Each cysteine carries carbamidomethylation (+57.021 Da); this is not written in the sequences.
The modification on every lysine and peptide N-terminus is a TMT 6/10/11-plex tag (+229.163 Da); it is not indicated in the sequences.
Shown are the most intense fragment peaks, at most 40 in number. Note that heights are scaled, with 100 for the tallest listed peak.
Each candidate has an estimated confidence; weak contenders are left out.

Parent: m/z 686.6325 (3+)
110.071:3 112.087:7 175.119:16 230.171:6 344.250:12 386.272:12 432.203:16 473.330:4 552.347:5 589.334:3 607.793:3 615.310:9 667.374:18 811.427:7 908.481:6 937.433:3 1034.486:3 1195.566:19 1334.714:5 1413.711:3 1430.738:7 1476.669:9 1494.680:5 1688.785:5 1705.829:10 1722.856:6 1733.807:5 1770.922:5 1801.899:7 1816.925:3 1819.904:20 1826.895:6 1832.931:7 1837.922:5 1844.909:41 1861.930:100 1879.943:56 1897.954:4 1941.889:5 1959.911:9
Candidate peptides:
  RPS(+79.97)DSGPPAERS(+79.97)PCR 0.98
Elemental formula: C74[13C]4H131N26[15N]O32P2S | Precursor mass error: +0.1 ppm | Cleavages seen: 3 of 14 | From protein: Rhotekin (RTKN, Q9BST9) | Location: 104-118 | Taxon: Homo sapiens | Neutral mass: 2056.876 Da | Stretches of unproven order: P2-S12, P13-C14
Annotation: 112.09: immonium R-NH3, 175.12: y1, 230.17: whole tag, 386.27: b1, 432.20: y3, 552.35: b3-H3PO4, 667.37: b4-H3PO4, 811.43: b6-H3PO4, 908.48: b7-H3PO4, 1195.57: y11-H3PO4

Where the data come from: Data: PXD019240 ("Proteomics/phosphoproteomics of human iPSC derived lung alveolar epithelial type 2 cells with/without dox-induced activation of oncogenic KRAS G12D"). Species sampled: Homo sapiens. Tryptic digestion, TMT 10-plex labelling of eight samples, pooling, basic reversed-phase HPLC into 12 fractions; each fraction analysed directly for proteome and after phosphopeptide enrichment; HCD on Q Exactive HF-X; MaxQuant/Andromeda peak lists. Sample details: strain: iPSC line with NKX2-1 GFP and SFTPC tdTomato reporters; material: iPSC-derived alveolar epithelial type 2 cells; genotype: doxycycline-inducible KRAS G12D in AAVS1; extract: phosphopeptide enrichment; tmt mix: doxycycline vs vehicle. Proteins were proteolysed with trypsin. What were the spectra measured on? Q Exactive HF-X. Note that fragments of known charge are reported as if singly charged.